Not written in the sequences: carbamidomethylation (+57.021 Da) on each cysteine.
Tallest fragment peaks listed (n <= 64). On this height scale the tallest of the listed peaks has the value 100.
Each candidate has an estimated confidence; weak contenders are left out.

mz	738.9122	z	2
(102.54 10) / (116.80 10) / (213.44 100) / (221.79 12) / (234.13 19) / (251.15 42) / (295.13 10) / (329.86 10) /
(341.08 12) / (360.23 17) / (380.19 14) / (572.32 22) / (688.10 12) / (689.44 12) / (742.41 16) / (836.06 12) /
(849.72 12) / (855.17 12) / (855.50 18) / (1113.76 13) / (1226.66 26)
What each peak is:
mz,ion
360.23,y3
572.32,y5
742.41,y7
855.50,y8
1226.66,y11
251.15,b2
380.19,b3
Best match: LHEELLAVPDGRK
Assignment confidence: very strong, 99%
Modifications: none | Formula: C65H109N19O20 | Monoisotopic mass: 1475.8096 Da | Precursor mass error: +0.1 ppm | Matched intensity: 38% | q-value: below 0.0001 | Source protein: Uncharacterized protein Rv0036c (Rv0036c, P9WM91)

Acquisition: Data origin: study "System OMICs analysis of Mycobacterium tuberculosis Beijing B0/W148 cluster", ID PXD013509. The sample was obtained from Mycobacterium tuberculosis. Experimental condition: material: cells; medium: Middlebrook 7H9 with OADC; extract: whole-cell lysate, in-gel trypsin digest. The sample was digested using trypsin. Spectrometer: Q Exactive.